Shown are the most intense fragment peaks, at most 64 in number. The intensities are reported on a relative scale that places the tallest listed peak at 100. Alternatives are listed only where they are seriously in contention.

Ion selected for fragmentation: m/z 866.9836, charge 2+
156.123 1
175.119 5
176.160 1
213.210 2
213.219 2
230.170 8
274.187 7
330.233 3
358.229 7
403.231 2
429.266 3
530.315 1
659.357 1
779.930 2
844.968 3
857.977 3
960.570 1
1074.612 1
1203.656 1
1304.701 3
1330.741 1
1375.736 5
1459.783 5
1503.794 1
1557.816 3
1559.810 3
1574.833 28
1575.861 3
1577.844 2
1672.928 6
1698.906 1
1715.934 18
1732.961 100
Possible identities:
#1 [+229.1629]-QATENAK[+229.1629]EEVR: 0.99
Mods: a TMT 6/10/11-plex tag on the N-terminus and a TMT 6/10/11-plex tag on K7; Monoisotopic mass: 1731.9521 Da; Precursor error: +0.3 ppm; Matched intensity: 68%; From protein: Elongation factor 1-gamma (EEF1G, P26641); Protein's organism: Homo sapiens; Precursor neutral mass: 1731.953 Da; Order taken from the database: A6-E8
Ion assignments: 175.119 = y1, 230.170 = cleaved tag, 274.187 = y2, 330.233 = a1, 358.229 = b1, 403.231 = y3, 429.266 = b2, 530.315 = b3, 659.357 = b4, 779.930 = b10++, 857.977 = parent-H2O++, 960.570 = y6, 1074.612 = y7, 1203.656 = y8, 1304.701 = y9, 1330.741 = b8, 1375.736 = y10, 1459.783 = b9, 1732.961 = parent

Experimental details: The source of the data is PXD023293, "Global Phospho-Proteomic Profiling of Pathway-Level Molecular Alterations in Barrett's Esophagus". The biological material was derived from Homo sapiens. Recorded for this sample: material: esophageal biopsy; multiplexed: Barrett's esophagus, paired adjacent normal and non-Barrett's control biopsies. Proteins were cut into peptides with trypsin. Data were collected on Q Exactive HF-X. Charge deconvolution was applied to those fragments whose charge was readable.